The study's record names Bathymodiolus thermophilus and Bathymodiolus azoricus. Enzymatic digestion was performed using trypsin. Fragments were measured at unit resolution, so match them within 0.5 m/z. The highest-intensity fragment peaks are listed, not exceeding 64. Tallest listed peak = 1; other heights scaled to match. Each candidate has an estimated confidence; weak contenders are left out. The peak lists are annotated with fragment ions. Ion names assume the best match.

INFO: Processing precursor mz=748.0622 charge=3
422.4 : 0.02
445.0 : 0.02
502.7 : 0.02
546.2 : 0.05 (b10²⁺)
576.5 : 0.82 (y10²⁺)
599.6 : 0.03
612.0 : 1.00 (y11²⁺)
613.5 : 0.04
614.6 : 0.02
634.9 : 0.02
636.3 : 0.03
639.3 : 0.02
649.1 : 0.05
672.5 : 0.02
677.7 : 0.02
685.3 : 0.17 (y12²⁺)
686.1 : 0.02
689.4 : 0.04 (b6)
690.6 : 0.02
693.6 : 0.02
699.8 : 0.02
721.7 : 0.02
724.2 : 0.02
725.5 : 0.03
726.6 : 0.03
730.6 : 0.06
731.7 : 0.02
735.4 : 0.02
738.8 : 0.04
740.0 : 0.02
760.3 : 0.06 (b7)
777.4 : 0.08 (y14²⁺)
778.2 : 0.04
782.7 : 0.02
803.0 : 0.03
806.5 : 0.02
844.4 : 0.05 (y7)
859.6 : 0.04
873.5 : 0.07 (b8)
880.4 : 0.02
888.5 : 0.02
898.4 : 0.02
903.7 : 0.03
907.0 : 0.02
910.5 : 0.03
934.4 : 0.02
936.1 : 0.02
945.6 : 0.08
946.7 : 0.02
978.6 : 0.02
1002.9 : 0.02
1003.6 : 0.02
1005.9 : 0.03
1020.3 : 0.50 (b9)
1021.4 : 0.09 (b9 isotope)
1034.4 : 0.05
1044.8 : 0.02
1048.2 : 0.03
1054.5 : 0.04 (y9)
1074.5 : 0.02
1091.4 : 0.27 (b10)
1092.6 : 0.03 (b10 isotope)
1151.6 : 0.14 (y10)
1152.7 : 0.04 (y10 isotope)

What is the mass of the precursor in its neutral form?
2241.165 Da, calculated as (m/z − 1.00728) × 3.

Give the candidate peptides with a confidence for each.
GNFQELALFAPPINPMDLVR [0.99]

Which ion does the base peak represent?
Identity of m/z 612.0: y11²⁺ - the last 11 residues (APPINPMDLVR), charge 2+.

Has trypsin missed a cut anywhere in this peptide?
Missed cleavages: none.